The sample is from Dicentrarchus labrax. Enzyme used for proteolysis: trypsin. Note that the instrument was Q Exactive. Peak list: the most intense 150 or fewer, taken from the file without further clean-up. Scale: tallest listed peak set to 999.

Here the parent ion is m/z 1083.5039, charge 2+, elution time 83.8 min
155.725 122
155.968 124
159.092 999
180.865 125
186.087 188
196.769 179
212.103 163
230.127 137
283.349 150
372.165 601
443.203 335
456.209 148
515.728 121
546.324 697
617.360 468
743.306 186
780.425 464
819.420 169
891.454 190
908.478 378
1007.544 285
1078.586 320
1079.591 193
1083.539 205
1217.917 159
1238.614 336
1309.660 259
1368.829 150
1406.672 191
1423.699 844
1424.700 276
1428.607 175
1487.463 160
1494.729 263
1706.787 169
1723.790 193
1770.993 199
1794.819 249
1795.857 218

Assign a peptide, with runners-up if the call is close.
  NAWADNANAC(cam)AVQYAGTGALK (99%)

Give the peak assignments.
159.092 (Imm-W) | 1423.699 (y_14) | 546.324 (y_6) | 372.165 (b_3) | 617.360 (y_7) | 780.425 (y_8) | 908.478 (y_9) | 1238.614 (y_12) | 443.203 (b_4) | 1078.586 (y_11) | 1007.544 (y_10) | 1424.700 (y_14 isotope) | 1494.729 (y_15) | 1309.660 (y_13) | 1794.819 (y_18) | 1723.790 (y_17) | 1079.591 (y_11 isotope) | 1406.672 (y_14-NH3) | 891.454 (y_9-NH3) | 186.087 (b_2) | 743.306 (b_7) | 1706.787 (y_17-NH3)

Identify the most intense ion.
The ion Imm-W gives the peak at m/z 159.092; it corresponds to the immonium ion of tryptophan.

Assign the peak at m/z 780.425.
m/z 780.425 is labelled y_8, which refers to the last 8 residues (YAGTGALK), charge 1+.

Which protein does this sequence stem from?
SAC domain-containing protein (sacm1la, A0A8P4KLG7), residues 435 to 455.

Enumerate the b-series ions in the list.
b2, b3, b4 and b7.